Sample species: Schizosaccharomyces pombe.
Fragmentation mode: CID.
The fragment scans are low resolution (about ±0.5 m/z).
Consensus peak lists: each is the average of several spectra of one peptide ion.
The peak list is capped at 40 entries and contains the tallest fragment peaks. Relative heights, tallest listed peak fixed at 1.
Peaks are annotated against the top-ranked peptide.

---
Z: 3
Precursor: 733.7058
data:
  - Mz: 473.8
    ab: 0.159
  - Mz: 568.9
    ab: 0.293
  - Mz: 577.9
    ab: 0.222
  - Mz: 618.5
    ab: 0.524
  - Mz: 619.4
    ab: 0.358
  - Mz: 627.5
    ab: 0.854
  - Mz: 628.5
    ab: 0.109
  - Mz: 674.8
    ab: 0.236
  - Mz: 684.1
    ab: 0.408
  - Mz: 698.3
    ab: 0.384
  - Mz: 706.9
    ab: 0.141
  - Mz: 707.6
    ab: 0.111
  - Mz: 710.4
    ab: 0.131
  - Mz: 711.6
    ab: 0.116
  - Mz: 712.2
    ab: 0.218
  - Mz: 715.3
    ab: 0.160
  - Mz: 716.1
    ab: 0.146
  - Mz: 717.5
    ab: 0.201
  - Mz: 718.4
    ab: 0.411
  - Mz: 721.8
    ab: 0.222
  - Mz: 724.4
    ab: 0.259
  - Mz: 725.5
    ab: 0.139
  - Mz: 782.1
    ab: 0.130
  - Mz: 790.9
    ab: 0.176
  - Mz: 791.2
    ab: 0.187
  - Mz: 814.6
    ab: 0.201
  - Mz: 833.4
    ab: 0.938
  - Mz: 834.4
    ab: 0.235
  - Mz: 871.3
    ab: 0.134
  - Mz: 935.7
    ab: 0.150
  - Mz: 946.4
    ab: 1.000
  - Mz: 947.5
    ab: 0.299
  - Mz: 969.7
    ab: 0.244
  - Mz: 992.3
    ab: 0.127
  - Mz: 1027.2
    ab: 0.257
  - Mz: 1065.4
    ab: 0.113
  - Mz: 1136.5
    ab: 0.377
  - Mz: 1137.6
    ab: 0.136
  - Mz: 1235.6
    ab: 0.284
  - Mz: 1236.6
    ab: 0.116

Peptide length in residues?
Residues: 19.

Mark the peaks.
718.4 -> y(6), 833.4 -> y(7) +D, 946.4 -> y(8) +I, 473.8 -> y(8)^2, 814.6 -> y(14)^2, 871.3 -> y(15)^2 +L, 935.7 -> y(16)^2 +E, 992.3 -> y(17)^2 +I, 577.9 -> b(10)^2, 627.5 -> b(11)^2 +V, 684.1 -> b(12)^2 +I, 791.2 -> b(14)^2 +DV, 969.7 -> b(17)^2 +DEL, 1027.2 -> b(18)^2 +D, 710.4 -> b(6)-H2O, 568.9 -> b(10)-H2O^2, 1235.6 -> b(11)-H2O, 782.1 -> b(14)-H2O^2, 834.4 -> y(7)+i, 947.5 -> y(8)+i, 1236.6 -> b(11)-H2O+i

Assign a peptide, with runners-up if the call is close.
ESIELRPEEAVIDVDELDK
Certainty: 99%
Alternatives: n/a